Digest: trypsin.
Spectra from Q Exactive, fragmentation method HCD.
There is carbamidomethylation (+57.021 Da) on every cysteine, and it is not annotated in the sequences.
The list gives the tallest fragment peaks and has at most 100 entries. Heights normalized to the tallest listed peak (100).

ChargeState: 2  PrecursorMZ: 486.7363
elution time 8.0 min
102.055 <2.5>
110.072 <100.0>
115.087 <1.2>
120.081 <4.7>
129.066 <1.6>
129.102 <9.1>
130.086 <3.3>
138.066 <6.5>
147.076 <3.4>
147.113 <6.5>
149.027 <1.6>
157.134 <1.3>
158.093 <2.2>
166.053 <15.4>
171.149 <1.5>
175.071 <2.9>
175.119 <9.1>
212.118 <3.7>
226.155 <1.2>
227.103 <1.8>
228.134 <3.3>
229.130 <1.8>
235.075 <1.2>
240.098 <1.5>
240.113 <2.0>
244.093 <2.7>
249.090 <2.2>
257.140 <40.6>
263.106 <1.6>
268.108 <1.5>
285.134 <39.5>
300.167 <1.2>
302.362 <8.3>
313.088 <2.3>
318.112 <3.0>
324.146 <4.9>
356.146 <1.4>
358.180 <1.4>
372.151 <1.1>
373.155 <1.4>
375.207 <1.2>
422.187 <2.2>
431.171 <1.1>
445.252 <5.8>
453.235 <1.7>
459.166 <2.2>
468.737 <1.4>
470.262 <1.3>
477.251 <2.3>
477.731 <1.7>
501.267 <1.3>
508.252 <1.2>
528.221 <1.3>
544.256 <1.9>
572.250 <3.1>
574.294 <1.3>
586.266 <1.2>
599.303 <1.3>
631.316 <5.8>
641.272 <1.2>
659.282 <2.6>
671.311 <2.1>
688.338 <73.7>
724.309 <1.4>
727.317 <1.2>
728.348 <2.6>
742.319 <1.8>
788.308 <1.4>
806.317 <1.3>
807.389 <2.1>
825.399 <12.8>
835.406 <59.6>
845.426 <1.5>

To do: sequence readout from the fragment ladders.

The precursor m/z of 486.7363 at charge 2+ translates to a neutral mass of 971.458 Da.

y series, C-terminal end first, starting from the mass of water plus a proton (19.018):
y1 175.119: +156.101 = R
y? 445.252: +270.133 = a gap, perhaps N + R
y? 574.294: +129.042 = E
y? 631.316: +57.022 = G
y? 688.338: +57.022 = G
y? 835.406: +147.068 = F
Remainder from the last y ion to MH+: 137.06 = H

b series, reading in from the N-terminus, initial value a proton (1.007):
b2 285.134: +284.127 = a gap, perhaps F + H
b? 528.221: +243.087 = a gap, perhaps D + Q, or E + N, or G + W
b? 727.317: +199.096 = a gap, perhaps A + Q
Spacing between the final b ion and MH+ minus water: 227.14 = a gap, perhaps A + R, or L/I + N, or Q + V

Given the precursor mass, the b ion at 727.317 and the y ion at 175.119 break bonds that are 71.04 apart: A

Reading, N- to C-terminus: HFGGE[199.096]AR (unresolved stretches are given as masses).

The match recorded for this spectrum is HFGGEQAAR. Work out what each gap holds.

QA accounts for the 199.096 gap (calc. 199.096).
The whole peptide comes to 971.457 Da, against 971.458 measured.

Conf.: very strong
What each peak is:
175.119: y1
445.252: y4
574.294: y5
631.316: y6
688.338: y7
835.406: y8
285.134: b2
528.221: b5
727.317: b7
158.093: y1-NH3
229.130: y2-NH3
300.167: y3-NH3
671.311: y7-NH3
324.146: b3-H2O
257.140: a2
477.731: prec-H2O 2+
244.093: internal-GGE
372.151: internal-GGEQ
102.055: immonium E
110.072: immonium H
120.081: immonium F